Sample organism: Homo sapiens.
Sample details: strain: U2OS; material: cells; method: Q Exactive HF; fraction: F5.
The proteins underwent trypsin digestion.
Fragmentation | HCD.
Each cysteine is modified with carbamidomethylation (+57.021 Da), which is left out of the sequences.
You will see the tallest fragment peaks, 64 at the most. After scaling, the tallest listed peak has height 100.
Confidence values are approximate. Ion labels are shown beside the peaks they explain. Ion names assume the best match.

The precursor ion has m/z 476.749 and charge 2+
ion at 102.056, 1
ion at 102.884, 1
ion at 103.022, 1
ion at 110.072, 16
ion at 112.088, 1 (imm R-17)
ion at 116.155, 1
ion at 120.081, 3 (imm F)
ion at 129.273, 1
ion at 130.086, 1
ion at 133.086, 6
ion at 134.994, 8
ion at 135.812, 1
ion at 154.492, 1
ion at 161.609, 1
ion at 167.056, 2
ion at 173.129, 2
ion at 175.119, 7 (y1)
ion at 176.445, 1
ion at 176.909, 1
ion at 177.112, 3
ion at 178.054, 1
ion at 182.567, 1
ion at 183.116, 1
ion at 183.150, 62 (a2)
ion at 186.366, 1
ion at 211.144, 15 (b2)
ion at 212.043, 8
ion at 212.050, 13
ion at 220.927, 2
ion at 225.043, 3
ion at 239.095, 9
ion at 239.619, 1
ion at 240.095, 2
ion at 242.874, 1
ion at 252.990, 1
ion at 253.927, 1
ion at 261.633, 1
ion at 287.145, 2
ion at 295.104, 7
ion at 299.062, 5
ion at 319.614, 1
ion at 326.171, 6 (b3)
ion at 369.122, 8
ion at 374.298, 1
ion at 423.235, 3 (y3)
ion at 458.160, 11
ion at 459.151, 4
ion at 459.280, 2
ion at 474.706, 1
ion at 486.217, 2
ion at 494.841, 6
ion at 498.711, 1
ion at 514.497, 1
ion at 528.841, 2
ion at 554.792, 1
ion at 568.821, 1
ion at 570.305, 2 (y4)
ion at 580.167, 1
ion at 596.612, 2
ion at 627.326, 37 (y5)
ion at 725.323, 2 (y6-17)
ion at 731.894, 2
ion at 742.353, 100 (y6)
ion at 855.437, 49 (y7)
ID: PLN[+0.9840]GFFTR, probability 99%
Theoretical neutral mass: 951.4814 Da
Backbone bonds with an ion: 6 of 7
Protein: Lysine-specific demethylase 7A (KDM7A, Q6ZMT4)
Residues: 637-644
Measured neutral mass: 951.483 Da
Order not shown by the fragments: F6-T7